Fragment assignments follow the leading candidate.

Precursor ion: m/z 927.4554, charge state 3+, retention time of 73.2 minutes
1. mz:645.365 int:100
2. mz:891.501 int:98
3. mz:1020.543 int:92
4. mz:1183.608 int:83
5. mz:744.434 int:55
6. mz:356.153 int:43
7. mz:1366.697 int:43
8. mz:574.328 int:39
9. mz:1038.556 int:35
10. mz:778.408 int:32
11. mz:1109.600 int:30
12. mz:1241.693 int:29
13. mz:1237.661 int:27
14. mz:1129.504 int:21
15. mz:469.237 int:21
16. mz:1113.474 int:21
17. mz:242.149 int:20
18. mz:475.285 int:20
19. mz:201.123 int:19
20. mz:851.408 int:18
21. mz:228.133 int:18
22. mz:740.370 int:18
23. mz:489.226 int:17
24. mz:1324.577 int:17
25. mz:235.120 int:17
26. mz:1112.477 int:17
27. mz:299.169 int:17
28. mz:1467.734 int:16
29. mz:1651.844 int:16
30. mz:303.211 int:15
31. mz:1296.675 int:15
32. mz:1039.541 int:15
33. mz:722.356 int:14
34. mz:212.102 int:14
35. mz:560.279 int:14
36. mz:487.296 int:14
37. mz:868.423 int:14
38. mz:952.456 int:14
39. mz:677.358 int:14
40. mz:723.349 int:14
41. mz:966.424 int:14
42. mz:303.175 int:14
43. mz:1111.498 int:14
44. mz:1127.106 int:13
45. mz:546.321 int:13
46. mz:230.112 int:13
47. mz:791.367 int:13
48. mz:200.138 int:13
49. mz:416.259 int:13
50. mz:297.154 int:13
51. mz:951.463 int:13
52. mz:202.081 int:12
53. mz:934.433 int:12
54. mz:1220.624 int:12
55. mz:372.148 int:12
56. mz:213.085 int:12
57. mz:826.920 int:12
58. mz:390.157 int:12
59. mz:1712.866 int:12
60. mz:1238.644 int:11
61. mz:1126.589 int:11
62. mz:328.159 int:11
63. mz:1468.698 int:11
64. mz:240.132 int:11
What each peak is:
y3 +GAR	303.175
y4 +I	416.259
y5 +A	487.296
y6 +S	574.328
y7 +A	645.365
y8 +V	744.434
y9 +F	891.501
y10 +E	1020.543
y11 +Y	1183.608
y12 +L	1296.675
y16	1651.844
b2 +QT	230.112
b6	740.370
b7 +Q	868.423
b9 +TC(+57.02)	1129.504
b2-18	212.102
b2-17	213.085
b5-17	560.279
b6-18	722.356
b6-17	723.349
b7-17	851.408
b8-18	951.463
b8-17	952.456
b9-18	1111.498
b9-17	1112.477
a3	299.169
int NL-28	200.138
int NL	228.133
int AIG	242.149
int PSGN	356.153
int PSGNL	469.237
b9-17 isotope	1113.474
Possible sequences:
1. QTPHLYQTC(+57.02)PSGNLYEFVASAIGAR [very high]
Formula: C123H186N34O38S | Matched intensity: 62% | Protein's organism: Phaeodactylum tricornutum | Order taken from the database: Q1-T2, P3-Y6, T8-C9, P10-N13, G23-R25
Another precursor seems to contribute: TSSNVEQAFLTMASQIK, 2+, precursor 927.97. Ions: b4 390.157, y4 475.285, b5 489.226, y5 546.321, y6 677.358, y7 778.408, y9 1038.556, y10 1109.600, y11 1237.661, y12 1366.697

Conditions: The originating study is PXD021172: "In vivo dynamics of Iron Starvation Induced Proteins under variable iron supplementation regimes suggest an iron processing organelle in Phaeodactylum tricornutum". Sample source (organism): Phaeodactylum tricornutum. Recorded for this sample: material: cells. Digestion: trypsin. Recorded on Q Exactive Plus.